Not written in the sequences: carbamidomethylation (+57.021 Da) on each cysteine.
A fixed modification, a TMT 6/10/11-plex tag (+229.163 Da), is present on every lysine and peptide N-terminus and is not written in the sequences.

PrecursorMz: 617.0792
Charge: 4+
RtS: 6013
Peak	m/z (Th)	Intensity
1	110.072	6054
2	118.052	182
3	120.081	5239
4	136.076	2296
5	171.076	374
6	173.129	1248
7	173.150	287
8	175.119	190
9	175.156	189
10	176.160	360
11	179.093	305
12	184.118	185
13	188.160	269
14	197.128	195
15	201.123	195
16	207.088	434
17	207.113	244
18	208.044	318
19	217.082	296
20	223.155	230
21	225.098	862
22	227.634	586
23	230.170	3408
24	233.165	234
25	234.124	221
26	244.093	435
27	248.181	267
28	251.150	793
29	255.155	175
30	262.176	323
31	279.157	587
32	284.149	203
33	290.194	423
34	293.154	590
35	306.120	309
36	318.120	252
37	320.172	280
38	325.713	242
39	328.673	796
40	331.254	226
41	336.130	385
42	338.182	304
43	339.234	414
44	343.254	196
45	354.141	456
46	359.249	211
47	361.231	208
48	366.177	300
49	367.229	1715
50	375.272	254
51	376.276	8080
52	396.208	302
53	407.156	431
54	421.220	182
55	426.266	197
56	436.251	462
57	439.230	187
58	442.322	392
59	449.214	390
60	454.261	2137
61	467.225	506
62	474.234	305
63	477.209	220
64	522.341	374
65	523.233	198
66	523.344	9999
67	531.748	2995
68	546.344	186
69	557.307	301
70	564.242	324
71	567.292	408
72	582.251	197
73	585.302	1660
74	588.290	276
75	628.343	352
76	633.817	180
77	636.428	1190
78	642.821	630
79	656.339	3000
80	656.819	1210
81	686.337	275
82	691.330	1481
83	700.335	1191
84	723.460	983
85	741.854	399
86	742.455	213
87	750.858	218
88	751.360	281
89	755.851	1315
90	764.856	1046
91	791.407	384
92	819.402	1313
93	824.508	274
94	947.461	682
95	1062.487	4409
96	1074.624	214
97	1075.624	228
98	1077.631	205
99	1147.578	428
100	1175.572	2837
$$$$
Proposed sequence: HSMAYQDLHSEITSLFK
Probability: 99%
Other possibilities: n/a
Molecular formula: C105[13C]8H175N25[15N]2O32S
Precursor error: +2.1 ppm
Matched intensity: 87%
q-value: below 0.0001
Source protein: Mucin-13 (MUC13, Q9H3R2)
Taxon: Homo sapiens
Matched peaks: y1 +K (376.28); y2 +F (523.34); y2++ (262.18); y3 +L (636.43); y4 +S (723.46); y5 +T (824.51); b1 +H (367.23); b1++ (184.12); b2 +S (454.26); b2++ (227.63); b3 +M (585.30); b3++ (293.15); b4 +A (656.34); b4++ (328.67); b5 +Y (819.40); b6 +Q (947.46); b6++ (474.23); b7 +D (1062.49); b7++ (531.75); b8 +L (1175.57); b8++ (588.29); b9++ +H (656.82); b10++ +S (700.34); b10+++ (467.23); b11++ +E (764.86); y1-NH3 (359.25); b2-H2O (436.25); b3-H2O (567.29); b3-H2O++ (284.15); b7-NH3++ (523.23); b10-H2O++ (691.33); b11-H2O++ (755.85); a1 (339.23); a2 (426.27); a3 (557.31); a4 (628.34); a5 (791.41); a8 (1147.58); internal-SL-CO (173.13); internal-SL (201.12); internal-HS-H2O (207.09); internal-SE (217.08); internal-LH-CO (223.16); internal-HS (225.10); internal-QD (244.09); internal-LH (251.15); internal-LHS-H2O (320.17); internal-HSE-H2O (336.13); internal-LHS (338.18); internal-HSE (354.14); internal-DLH (366.18); internal-YQD (407.16); H immonium (110.07); F immonium (120.08); Y immonium (136.08); intact tag (230.17)

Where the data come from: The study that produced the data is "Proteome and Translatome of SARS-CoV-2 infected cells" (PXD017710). Species of origin: Homo sapiens. Conditions of this sample: run type: fraction series; material: cells; fraction: 6. Proteins were proteolysed with trypsin. The mass spectrometer used was Q Exactive HF, with HCD as the fragmentation method.